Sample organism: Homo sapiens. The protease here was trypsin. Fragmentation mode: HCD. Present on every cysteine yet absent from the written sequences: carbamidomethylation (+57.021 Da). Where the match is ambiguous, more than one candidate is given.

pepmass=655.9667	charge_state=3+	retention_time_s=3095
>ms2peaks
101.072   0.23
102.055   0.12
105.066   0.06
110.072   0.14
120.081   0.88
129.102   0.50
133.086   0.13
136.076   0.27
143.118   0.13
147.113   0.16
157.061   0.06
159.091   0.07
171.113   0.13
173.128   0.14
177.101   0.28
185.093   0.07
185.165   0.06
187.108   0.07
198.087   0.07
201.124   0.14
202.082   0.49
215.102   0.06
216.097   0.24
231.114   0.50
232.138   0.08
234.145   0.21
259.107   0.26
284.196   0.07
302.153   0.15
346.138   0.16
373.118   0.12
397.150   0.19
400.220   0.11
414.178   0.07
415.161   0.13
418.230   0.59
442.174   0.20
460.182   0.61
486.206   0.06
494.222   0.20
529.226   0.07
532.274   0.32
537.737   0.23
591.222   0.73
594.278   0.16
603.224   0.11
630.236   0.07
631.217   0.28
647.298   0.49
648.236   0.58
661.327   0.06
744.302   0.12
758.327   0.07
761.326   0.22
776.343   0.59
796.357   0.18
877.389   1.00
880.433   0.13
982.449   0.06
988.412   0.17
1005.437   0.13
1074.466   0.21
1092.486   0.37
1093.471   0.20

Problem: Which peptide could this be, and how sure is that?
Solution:
* [-17.0265]-QFSNMGLLSQTEDNPSSK 0.99

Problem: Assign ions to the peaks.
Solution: immonium Q (101.072), immonium E (102.055), immonium F (120.081), y1-H2O (129.102), int GL-CO (143.118), y1 (147.113), int GL (171.113), int LS-CO (173.128), int PS (185.093), int SQ-H2O (198.087), int LS (201.124), int SN (202.082), int SQ (216.097), a2 (231.114), y2 (234.145), b2 (259.107), int GLL (284.196), int MGL (302.153), b3 (346.138), y4-H2O (400.220), y4 (418.230), b4-H2O (442.174), b4 (460.182), y9-H2O++ (494.222), y5 (532.274), y10-H2O++ (537.737), b5 (591.222), y11-H2O++ (594.278), b6-H2O (630.236), b6-NH3 (631.217), y6 (647.298), b6 (648.236), b7-NH3 (744.302), y7-H2O (758.327), b7 (761.326), y7 (776.343), y8 (877.389), y9-NH3 (988.412), y9 (1005.437), y10-H2O (1074.466), y10 (1092.486)